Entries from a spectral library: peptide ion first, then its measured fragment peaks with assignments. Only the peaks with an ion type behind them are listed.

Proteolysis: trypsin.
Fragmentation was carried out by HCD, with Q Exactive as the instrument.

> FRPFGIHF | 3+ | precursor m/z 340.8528
86.097(13) "immonium L/I"
110.072(56) "immonium H"
112.087(5) "immonium R-NH3"
120.081(100) "immonium F"
152.592(2) "b2(2+)"
166.086(9) "y1"
217.134(13) "internal PF-CO"
245.128(9) "internal PF"
251.150(5) "internal IH"
285.135(5) "y2-H2O"
287.150(54) "b2-NH3"
302.151(3) "internal PFG"
303.145(38) "y2"
304.177(22) "b2"
308.172(14) "internal GIH"
359.190(13) "y6(2+)"
373.235(8) "a3"
401.230(5) "b3"
416.228(4) "y3"
428.237(2) "b7(2+)"
437.240(20) "y7(2+)"
455.241(4) "y4-H2O"
473.251(23) "y4"
605.321(2) "b5"
620.320(10) "y5"
690.409(3) "a6"
718.401(3) "b6"
Conf.: almost certain

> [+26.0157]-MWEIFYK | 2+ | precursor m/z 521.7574
84.045(8) "immonium E-H2O"
84.082(22) "immonium K-NH3"
86.097(100) "immonium L/I"
102.055(5) "immonium E"
104.053(23) "immonium M"
120.081(40) "immonium F"
129.102(37) "y1-H2O"
130.069(96) "a1"
130.086(23) "y1-NH3"
136.076(34) "immonium Y"
147.113(44) "y1"
158.064(9) "b1"
243.133(9) "internal EI"
261.160(5) "internal IF"
310.176(39) "y2"
316.150(23) "a2"
344.143(30) "b2"
390.202(12) "internal EIF"
457.246(32) "y3"
473.186(47) "b3"
570.330(19) "y4"
586.270(24) "b4"
681.357(11) "y5-H2O"
699.371(56) "y5"
885.450(18) "y6"
Conf.: highly likely

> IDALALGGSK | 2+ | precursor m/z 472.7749
84.082(6) "immonium K-NH3"
86.097(100) "immonium L/I"
88.040(2) "immonium D"
129.103(10) "y1-H2O"
130.086(3) "y1-NH3"
147.113(6) "y1"
157.134(5) "internal AL-CO"
159.077(2) "internal DA-CO"
185.129(4) "internal AL"
187.071(1) "internal DA"
201.124(18) "a2"
228.135(2) "internal LGG"
229.118(30) "b2"
234.145(2) "y2"
256.166(2) "internal ALA"
291.167(3) "y3"
300.155(16) "b3"
348.188(10) "y4"
371.191(4) "internal DALA"
461.272(10) "y5"
532.310(23) "y6"
645.393(11) "y7"
698.413(1) "y8-H2O"
716.431(27) "y8"
831.458(24) "y9"
Conf.: almost certain

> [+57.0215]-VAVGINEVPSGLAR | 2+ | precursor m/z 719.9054
129.102(56) "a1"
171.113(2) "internal AV"
175.119(4) "y1"
200.139(58) "a2"
228.134(100) "b2"
244.094(2) "internal NE"
246.156(2) "y2"
270.180(2) "internal VGI"
285.156(2) "internal GIN"
299.207(1) "a3"
327.203(24) "b3"
343.162(3) "internal NEV"
384.224(38) "b4"
414.199(2) "internal GINE"
416.260(1) "y4"
469.315(4) "a5"
497.307(5) "b5"
503.294(2) "y5"
583.319(2) "y6-NH3"
600.347(60) "y6"
606.343(3) "y12(2+)"
611.349(3) "b6"
699.416(19) "y7"
710.903(3) "p-H2O(2+)"
740.394(9) "b7"
828.457(13) "y8"
925.480(3) "y9-NH3"
942.500(47) "y9"
1055.585(11) "y10"
1095.584(3) "y11-NH3"
1112.606(64) "y11"
1194.644(2) "y12-NH3"
1211.674(39) "y12"
1282.714(6) "y13"
Conf.: highly likely

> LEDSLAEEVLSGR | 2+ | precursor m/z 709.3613
157.134(6) "internal LA-CO"
158.095(5) "y1-NH3"
173.129(6) "internal SL-CO"
175.119(19) "y1"
185.129(6) "internal LA"
201.124(9) "internal SL"
203.066(6) "internal DS"
215.139(53) "a2"
232.141(9) "y2"
243.134(46) "b2"
298.140(8) "internal DSL-H2O"
316.150(7) "internal DSL"
319.173(25) "y3"
358.162(23) "b3"
427.183(18) "b4-H2O"
432.257(24) "y4"
445.193(17) "b4"
530.284(10) "a5"
540.268(6) "b5-H2O"
558.277(6) "b5"
660.369(29) "y6"
789.411(52) "y7"
860.448(100) "y8"
973.531(21) "y9"
1060.564(20) "y10"
1175.591(52) "y11"
1304.630(7) "y12"
Conf.: almost certain